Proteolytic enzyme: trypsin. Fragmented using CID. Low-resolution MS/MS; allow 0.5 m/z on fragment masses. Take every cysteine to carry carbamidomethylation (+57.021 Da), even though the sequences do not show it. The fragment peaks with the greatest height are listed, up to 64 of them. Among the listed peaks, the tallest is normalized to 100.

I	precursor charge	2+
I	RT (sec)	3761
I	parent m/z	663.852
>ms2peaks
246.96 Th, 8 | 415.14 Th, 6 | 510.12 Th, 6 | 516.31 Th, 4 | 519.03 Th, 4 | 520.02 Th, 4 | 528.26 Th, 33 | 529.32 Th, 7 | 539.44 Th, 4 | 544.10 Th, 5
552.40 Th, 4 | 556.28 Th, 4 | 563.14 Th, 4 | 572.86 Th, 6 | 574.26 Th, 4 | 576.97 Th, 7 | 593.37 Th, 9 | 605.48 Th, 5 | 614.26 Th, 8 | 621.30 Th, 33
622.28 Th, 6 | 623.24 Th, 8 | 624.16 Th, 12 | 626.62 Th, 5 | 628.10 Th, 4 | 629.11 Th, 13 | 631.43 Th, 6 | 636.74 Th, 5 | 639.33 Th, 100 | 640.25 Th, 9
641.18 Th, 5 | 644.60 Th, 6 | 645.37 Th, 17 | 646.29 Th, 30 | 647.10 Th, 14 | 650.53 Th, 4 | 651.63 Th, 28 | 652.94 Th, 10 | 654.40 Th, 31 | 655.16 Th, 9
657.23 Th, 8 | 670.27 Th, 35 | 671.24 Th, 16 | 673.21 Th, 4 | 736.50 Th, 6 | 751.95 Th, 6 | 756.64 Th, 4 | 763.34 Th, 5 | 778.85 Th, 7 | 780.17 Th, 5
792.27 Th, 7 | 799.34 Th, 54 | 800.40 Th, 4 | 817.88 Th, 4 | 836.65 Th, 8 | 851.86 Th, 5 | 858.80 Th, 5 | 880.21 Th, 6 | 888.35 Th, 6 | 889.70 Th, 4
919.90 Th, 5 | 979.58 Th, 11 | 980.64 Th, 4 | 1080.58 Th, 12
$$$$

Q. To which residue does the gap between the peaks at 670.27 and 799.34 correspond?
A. The residue matching the gap of 129.07 is glutamate (E), residue mass 129.04.

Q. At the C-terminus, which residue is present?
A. M = methionine.

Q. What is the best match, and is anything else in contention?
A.
1. VTTIIEPPQTPM, 0.99

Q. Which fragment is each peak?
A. 639.33 is b6-H2O | 799.34 is y7 | 670.27 is y6 | 528.26 is b5 | 654.40 is precursor-H2O(2+) | 671.24 is y6 M+1 | 1080.58 is b10 | 979.58 is b9 | 640.25 is b6-H2O M+1 | 246.96 is y2 | 529.32 is b5 M+1 | 415.14 is b4 | 980.64 is b9 M+1 | 800.40 is y7 M+1 | 556.28 is y5-NH3

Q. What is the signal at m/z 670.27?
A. m/z 670.27 is labelled y6, which refers to the last 6 residues (PPQTPM), charge 1+.

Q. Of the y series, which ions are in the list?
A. y2, y6 and y7.

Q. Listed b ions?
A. b4, b5, b9 and b10.

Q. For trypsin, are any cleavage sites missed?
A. Zero missed sites.